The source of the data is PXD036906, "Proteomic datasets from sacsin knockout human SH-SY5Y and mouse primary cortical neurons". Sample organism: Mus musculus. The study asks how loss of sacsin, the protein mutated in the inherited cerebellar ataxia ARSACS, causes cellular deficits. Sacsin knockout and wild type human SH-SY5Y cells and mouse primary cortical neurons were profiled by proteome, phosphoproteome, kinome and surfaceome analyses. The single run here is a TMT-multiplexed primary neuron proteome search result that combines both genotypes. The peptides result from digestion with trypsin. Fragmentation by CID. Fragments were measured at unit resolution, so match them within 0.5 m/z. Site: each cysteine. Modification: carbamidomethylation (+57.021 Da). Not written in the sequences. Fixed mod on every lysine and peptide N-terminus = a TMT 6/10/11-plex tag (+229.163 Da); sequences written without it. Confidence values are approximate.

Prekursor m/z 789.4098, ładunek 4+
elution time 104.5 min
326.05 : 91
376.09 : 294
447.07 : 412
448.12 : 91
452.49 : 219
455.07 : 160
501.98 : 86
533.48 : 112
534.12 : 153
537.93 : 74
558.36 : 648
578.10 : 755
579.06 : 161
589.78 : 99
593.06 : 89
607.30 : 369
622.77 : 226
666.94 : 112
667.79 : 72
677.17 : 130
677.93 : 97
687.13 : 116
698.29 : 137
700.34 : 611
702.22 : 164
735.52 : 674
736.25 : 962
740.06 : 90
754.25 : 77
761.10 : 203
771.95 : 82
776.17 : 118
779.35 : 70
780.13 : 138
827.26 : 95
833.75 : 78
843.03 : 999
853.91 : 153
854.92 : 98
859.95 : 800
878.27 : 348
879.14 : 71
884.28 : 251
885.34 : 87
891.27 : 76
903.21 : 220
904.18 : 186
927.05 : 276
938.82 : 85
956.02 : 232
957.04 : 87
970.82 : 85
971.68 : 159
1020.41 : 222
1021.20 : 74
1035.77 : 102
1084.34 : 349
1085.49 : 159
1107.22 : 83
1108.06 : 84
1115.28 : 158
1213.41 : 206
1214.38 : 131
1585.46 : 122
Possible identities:
1. VWGNVVTVEWADPVEEPDPEVMAK (99%)
Theoretical neutral mass: 3153.6098 Da
Share of listed intensity explained: 55%
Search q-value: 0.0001
Protein match: Heterogeneous nuclear ribonucleoprotein Q (Hnrnpr, Q8VHM5)
Measured neutral mass: 3153.610 Da
Residues the ladder does not order: V1-V6, T7-V8, P13-V14, P17-D18, P19-E20
Peaks accounted for: 376.09: y1; 447.07: y2; 448.12: y2 isotope; 558.36: y8(2+); 578.10: y3; 579.06: y3 isotope; 607.30: b9(2+); 622.77: y9(2+); 677.17: y4; 687.13: y10(2+); 700.34: b10(2+); 776.17: y12-H2O(2+); 833.75: y13-H2O(2+); 843.03: y13(2+); 878.27: y14(2+); 884.28: b6; 885.34: b6 isotope; 891.27: b14(2+); 903.21: y6; 956.02: b15(2+); 971.68: y15(2+); 1020.41: b16(2+); 1035.77: y16(2+); 1084.34: b8; 1115.28: y8; 1213.41: b9; 1214.38: b9 isotope; 1585.46: b12